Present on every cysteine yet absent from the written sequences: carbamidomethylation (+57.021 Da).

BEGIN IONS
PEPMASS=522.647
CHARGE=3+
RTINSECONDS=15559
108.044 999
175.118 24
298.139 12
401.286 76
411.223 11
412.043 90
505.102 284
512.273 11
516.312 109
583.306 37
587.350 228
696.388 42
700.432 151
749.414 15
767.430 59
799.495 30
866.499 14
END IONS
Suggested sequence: TPAEIALAVLADILR 0.99
PTMs: none
Theoretical neutral mass: 1564.9188 Da
Intensity explained: 37%
Backbone bonds with an ion: 9 of 14
Precursor neutral mass: 1564.919 Da
Matched peaks:
mz,ion
587.350,y5
700.432,y6
516.312,y4
401.286,y3
767.430,b8
696.388,b7
583.306,b6
799.495,y7
175.118,y1
749.414,b8-H2O
866.499,b9
298.139,int PAE
512.273,b5
411.223,int PAEI

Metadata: Material from Pseudomonas putida KT2440 was analysed. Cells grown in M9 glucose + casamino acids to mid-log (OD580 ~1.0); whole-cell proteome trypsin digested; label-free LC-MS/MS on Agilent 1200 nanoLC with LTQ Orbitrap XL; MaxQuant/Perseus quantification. Conditions of this sample: strain: PaW85 (KT2440 isogenic); material: whole cells; genotype: rluA deletion; medium: M9 glucose + casamino acids; time: mid-log phase. Digestion of the proteins employed trypsin. The peptides were measured on LTQ Orbitrap XL.